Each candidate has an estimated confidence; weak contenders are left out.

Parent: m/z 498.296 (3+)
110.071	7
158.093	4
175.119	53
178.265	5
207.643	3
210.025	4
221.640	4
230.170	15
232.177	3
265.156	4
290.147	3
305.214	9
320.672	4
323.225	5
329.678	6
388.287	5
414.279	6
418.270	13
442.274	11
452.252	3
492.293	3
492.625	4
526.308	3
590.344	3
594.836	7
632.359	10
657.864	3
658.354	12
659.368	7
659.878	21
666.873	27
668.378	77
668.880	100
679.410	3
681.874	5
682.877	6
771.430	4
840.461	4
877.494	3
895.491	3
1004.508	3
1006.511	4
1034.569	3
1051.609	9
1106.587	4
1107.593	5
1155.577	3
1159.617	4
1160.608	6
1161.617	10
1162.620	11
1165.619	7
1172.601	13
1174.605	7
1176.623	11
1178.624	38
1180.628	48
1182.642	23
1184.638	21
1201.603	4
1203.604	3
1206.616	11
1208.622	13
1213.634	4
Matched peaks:
y1: 175.119
b6^2+: 659.878
y4^2+: 418.270
b3: 658.354
b1: 442.274
y6: 1051.609
tag ion: 305.214
H immonium: 110.071
a1: 414.279
b3^2+: 329.678
b1^2+: 221.640
b2^2+: 265.156
b3-H2O^2+: 320.672
y1-NH3: 158.093
parent-NH3^3+: 492.625
b4: 771.430
y6^2+: 526.308
parent-H2O^3+: 492.293
y2: 290.147
Leading candidate: [TMTpro]-HSELK[TMTpro]DR
How sure: very high, 99%
Modifications: a TMTpro tag on the N-terminus and a TMTpro tag on K5 | Explained intensity: 24% | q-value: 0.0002 | Protein match: Alpha-2-macroglobulin receptor-associated protein (Lrpap1, P55302) | Order not fixed by the main ion series: none

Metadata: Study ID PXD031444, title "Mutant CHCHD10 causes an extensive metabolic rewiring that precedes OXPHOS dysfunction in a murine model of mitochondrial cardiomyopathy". Biological source: Mus musculus. Sample conditions: material: heart. The protein sample was treated with trypsin for digestion. The mass spectrometer used was Orbitrap Fusion Lumos, with HCD as the fragmentation method.